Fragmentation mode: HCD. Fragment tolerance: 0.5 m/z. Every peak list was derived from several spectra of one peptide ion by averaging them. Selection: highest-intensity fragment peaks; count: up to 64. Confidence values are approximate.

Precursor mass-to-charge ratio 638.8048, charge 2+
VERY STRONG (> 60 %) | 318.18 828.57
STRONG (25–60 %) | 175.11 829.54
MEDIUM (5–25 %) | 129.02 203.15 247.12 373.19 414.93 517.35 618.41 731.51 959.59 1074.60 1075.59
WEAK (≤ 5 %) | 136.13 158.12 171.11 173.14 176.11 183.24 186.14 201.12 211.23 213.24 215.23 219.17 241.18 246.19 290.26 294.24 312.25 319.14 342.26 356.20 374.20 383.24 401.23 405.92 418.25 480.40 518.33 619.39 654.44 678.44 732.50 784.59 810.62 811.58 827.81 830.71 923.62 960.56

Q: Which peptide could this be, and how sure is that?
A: AMDMPLTVQDR (confidence 99%)

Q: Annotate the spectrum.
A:
828.57  y7
318.18  b3
175.11  y1 or a2
829.54  y7 isotope
1074.60  y9
618.41  y5
203.15  b2
414.93  y7 2+
959.59  y8
731.51  y6
1075.59  y9 isotope
517.35  y4
418.25  y3
405.92  y7-H2O 2+
811.58  y7-NH3
619.39  y5 isotope
960.56  y8 isotope
810.62  y7-H2O
480.40  y8 2+

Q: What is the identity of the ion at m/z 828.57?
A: What appears at m/z 828.57 is y7, namely the last 7 residues (PLTVQDR), charge 1+.

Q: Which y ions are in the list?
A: y3, y4, y5, y6, y7, y8 and y9.

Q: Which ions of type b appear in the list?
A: b2 and b3.